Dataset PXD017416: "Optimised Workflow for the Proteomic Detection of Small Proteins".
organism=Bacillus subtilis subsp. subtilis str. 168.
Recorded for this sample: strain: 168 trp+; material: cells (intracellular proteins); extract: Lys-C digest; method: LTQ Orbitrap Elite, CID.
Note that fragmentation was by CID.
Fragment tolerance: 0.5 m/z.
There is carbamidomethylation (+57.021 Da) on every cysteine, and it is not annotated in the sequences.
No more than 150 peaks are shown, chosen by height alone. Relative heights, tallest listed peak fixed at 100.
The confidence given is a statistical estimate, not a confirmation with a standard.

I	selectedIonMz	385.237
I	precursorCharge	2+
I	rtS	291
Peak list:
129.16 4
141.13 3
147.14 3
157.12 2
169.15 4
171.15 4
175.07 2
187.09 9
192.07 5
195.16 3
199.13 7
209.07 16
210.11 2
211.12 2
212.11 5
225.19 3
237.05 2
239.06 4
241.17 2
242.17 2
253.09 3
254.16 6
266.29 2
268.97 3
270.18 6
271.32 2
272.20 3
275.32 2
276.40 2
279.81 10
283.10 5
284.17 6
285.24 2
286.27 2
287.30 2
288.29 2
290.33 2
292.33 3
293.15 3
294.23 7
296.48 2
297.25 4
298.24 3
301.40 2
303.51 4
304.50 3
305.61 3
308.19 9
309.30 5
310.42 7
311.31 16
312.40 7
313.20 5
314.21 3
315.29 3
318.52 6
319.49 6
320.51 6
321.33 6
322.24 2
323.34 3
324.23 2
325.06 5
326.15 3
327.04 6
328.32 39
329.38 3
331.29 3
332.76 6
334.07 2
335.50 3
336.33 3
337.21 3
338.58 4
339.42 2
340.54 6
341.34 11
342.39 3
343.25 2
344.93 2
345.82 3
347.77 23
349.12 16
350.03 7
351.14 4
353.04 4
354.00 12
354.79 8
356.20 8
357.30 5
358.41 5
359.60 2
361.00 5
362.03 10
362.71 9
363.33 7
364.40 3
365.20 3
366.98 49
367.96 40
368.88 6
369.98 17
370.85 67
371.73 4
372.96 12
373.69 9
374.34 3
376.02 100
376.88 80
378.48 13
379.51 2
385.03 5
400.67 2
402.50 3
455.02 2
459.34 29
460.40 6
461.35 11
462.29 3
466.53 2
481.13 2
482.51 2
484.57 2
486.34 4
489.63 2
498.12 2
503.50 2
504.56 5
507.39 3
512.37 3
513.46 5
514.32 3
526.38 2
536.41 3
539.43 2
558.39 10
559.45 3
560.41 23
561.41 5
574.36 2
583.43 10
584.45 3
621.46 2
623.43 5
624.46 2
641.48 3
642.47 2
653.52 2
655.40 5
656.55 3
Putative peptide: NPVGVRK 0.98
Calculated mass: 768.4606 Da | Explained intensity: 21% | Bond coverage: 4 of 6 | Measured neutral mass: 768.459 Da | Cleavage: one end was not made by the enzyme | Order taken from the database: G4-R6
Marked peaks:
ion	m/z
y(1)	147.14
b(2)	212.11
y(5)++	279.81
b(3)	311.31
y(6)++	328.32
prec-H2O++	376.02
y(4)	459.34
y(4) iso1	460.40
y(5)	558.39
y(5) iso1	559.45
b(6)	623.43
b(6) iso1	624.46